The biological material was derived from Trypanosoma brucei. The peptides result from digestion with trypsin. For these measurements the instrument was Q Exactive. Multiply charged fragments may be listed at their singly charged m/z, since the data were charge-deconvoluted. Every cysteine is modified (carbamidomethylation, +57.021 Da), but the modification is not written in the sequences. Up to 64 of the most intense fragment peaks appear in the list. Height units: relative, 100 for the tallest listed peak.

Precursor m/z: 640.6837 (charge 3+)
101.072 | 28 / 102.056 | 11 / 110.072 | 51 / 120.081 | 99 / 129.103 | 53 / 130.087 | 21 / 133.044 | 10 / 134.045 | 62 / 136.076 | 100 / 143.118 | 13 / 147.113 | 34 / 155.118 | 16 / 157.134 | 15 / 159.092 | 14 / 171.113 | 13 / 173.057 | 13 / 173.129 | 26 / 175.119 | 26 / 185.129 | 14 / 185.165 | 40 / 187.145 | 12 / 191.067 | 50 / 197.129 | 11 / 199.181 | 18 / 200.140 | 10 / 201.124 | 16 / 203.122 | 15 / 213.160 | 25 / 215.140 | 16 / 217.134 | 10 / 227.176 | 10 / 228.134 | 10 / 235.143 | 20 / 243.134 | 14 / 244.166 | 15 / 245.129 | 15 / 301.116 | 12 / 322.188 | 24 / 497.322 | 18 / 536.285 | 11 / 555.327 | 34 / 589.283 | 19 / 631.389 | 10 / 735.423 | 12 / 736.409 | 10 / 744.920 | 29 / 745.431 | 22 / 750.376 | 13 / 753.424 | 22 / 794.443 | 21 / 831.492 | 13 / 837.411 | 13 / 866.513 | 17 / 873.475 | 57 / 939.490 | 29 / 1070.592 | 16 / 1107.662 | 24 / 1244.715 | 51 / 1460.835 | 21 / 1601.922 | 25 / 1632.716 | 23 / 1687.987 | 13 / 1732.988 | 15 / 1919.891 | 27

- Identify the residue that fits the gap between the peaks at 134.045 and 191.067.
  A difference of 57.022 is observed; it matches glycine (G), residue mass 57.021.

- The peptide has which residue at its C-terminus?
  The residue is aspartate (D).

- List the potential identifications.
  SRPTIPTILQHPFLQGD (almost certain)

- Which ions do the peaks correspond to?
  m/z 101.072: imm(Q)
m/z 110.072: imm(H)
m/z 120.081: imm(F)
m/z 134.045: y(1)
m/z 173.057: y(2)-H2O
m/z 191.067: y(2)
m/z 301.116: y(3)-H2O
m/z 555.327: b(5)
m/z 735.423: b(7)-H2O
m/z 736.409: b(7)-NH3
m/z 744.920: b(13)^2
m/z 753.424: b(7)
m/z 866.513: b(8)
m/z 1107.662: b(10)
m/z 1244.715: b(11)
m/z 1601.922: b(14)